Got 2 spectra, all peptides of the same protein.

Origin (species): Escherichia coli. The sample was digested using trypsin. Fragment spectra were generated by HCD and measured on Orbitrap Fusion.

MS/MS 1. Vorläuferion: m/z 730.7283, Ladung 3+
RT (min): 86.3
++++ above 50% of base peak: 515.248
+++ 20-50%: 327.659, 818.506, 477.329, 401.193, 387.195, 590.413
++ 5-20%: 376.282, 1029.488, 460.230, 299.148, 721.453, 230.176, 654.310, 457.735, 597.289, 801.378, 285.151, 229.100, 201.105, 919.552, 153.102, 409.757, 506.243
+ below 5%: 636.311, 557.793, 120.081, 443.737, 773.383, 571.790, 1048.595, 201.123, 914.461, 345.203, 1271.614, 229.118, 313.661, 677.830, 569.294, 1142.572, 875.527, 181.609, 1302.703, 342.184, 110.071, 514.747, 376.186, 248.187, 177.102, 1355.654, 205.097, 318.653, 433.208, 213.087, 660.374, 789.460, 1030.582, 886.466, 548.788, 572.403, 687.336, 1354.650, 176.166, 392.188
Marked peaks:
| m/z | ion |
|---|---|
| 515.248 | b7^2 |
| 327.659 | b4^2 |
| 818.506 | y5 |
| 477.329 | y2 |
| 401.193 | b5^2 |
| 590.413 | y3 |
| 376.282 | y1 |
| 1029.488 | b7 |
| 460.230 | b2 |
| 299.148 | b3^2 |
| 721.453 | y4 |
| 654.310 | b4 |
| 457.735 | b6^2 |
| 597.289 | b3 |
| 801.378 | b5 |
| 229.100 | int. PM |
| 201.105 | int. PM-CO |
| 919.552 | y6 |
| 409.757 | y5^2 |
| 506.243 | b7-H2O^2 |
| 636.311 | b9^2 |
| 120.081 | immonium F |
| 773.383 | a5 |
| 571.790 | b8^2 |
| 1048.595 | y7 |
| 201.123 | int. LD-CO |
| 914.461 | b6 |
| 345.203 | b1 |
| 1271.614 | b9 |
| 229.118 | int. LD |
| 677.830 | b10-H2O^2 |
| 569.294 | a3 |
| 1142.572 | b8 |
| 342.184 | int. PML |
| 110.071 | immonium H |
| 376.186 | int. FLD |
| 177.102 | int. GF-CO |
| 1355.654 | b10-H2O iso1 |
| 205.097 | int. GF |
| 318.653 | b4-H2O^2 |
| 433.208 | int. GFLD |
| 1030.582 | y7-H2O |
| 886.466 | a6 |
| 572.403 | y3-H2O |
| 1354.650 | b10-H2O |
| 392.188 | b5-H2O^2 |
Peptide call: [TMT6plex]-DDHGFLDIETPMLTK[TMT6plex] (0.99)

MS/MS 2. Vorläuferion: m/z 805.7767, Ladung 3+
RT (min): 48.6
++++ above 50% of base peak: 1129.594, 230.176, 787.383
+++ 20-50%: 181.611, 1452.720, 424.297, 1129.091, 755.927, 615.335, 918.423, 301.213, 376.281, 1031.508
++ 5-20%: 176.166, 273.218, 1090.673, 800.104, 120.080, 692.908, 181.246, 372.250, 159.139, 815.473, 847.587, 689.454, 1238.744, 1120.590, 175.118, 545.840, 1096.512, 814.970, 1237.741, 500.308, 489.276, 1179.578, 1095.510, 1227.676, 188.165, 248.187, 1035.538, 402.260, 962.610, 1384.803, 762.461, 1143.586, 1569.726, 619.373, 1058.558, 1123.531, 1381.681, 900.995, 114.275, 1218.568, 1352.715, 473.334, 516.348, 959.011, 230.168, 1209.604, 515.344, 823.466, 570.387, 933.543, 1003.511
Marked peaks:
| m/z | ion |
|---|---|
| 787.383 | b6 |
| 424.297 | y3^2 |
| 615.335 | b4 |
| 918.423 | b7 |
| 301.213 | b1 |
| 376.281 | y1 |
| 1031.508 | b8 |
| 273.218 | a1 |
| 1090.673 | y6 |
| 800.104 | precursor-NH3^3 |
| 120.080 | immonium F |
| 692.908 | y8^2 |
| 372.250 | b2 |
| 815.473 | y10^2 iso1 |
| 847.587 | y3 |
| 1238.744 | y7 iso1 |
| 545.840 | y6^2 |
| 814.970 | y10^2 |
| 1237.741 | y7 |
| 500.308 | b3 |
| 962.610 | y4 |
| 1384.803 | y8 |
| 619.373 | y7^2 |
| 900.995 | y12^2 |
| 1003.511 | a8 |
Peptide call: [TMT6plex]-AAQDGDMIFFGADNK[TMT6plex]K[TMT6plex] (0.99)

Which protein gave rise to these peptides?
Aspartate--tRNA ligase (aspS, Q8XCI7).

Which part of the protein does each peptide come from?
DDHGFLDIETPMLTK (153-167), AAQDGDMIFFGADNKK (385-400).

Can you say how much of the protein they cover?
That is 31 of 590 residues, so 5%.